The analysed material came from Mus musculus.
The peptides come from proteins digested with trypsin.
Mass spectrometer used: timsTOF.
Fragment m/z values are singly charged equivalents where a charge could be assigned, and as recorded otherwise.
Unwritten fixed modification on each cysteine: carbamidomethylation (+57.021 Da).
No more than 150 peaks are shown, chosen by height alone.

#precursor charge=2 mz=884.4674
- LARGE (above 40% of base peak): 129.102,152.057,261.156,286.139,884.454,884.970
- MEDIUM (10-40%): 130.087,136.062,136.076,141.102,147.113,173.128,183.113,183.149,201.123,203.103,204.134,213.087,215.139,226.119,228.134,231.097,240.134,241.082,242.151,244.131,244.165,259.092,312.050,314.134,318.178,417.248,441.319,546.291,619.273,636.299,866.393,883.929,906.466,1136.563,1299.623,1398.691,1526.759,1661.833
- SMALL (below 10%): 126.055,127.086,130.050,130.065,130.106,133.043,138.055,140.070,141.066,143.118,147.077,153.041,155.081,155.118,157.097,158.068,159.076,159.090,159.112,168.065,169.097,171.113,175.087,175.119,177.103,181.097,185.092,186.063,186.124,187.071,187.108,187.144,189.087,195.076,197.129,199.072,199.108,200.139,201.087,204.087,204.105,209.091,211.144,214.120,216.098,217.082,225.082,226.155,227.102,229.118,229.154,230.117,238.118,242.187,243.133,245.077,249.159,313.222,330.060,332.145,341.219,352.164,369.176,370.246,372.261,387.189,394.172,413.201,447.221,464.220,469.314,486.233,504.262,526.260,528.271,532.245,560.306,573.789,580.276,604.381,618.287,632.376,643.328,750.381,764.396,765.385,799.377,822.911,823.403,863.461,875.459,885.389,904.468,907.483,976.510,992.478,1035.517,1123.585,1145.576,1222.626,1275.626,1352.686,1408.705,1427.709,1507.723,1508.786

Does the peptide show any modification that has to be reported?
No, there is none to report.

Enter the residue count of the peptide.
It contains 17 residues.

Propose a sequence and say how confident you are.
#1 KLGAVYTEGGFVEGVNK, probability 0.99

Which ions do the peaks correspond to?
y1-H2O 129.102
int VEG 286.139
y2 261.156
Y immonium 136.076
y11 1136.563
y4 417.248
y1 147.113
y12 1299.623
y15 1526.759
y5 546.291
int LGA 242.151
y1-NH3 130.087
y9 906.466
y13 1398.691
y2-NH3 244.131
int GAV 228.134
a5 441.319
b6 632.376
y10 1035.517
b5 469.314
b11 1123.585
int LGAV 341.219
precursor-H2O^2 875.459
b4 370.246
b2 242.187
b14 1408.705
b10 976.510
a6 604.381
y5-H2O 528.271

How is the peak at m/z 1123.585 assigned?
At m/z 1123.585: b11, corresponding to the first 11 residues (KLGAVYTEGGF), charge 1+.